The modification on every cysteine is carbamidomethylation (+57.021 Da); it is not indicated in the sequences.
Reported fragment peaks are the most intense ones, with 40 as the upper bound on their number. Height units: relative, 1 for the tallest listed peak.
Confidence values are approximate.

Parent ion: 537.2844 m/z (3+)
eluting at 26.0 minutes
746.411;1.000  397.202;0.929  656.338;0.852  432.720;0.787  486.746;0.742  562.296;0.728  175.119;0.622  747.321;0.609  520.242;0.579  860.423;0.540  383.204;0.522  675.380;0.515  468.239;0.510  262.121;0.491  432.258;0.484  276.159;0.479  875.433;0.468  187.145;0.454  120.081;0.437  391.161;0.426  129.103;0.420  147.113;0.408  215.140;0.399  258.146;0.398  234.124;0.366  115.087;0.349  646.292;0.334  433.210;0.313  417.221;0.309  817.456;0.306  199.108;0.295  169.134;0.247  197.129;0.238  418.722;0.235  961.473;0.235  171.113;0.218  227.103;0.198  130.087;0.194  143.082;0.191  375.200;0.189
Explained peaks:
m/z 175.119: y1
m/z 397.202: b6^2
m/z 432.720: b7^2
m/z 468.239: b8^2
m/z 562.296: y6
m/z 656.338: b5
m/z 675.380: y7
m/z 746.411: y8
m/z 817.456: y9
Peptide call: ERELQHAALGGTATR
Probability correct: 0.90
Mass error: -1.1 ppm
Explained intensity: 35%
Bonds covered: 6 of 14
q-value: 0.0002
Organism: Homo sapiens

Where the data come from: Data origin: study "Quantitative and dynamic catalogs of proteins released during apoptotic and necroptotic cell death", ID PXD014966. Sample species: Homo sapiens. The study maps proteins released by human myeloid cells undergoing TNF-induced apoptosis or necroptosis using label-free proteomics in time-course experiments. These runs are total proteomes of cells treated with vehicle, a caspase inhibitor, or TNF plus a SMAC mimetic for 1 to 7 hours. Sample details: time: 7 h; method: label-free. enzyme=trypsin. Note that fragmentation was by HCD.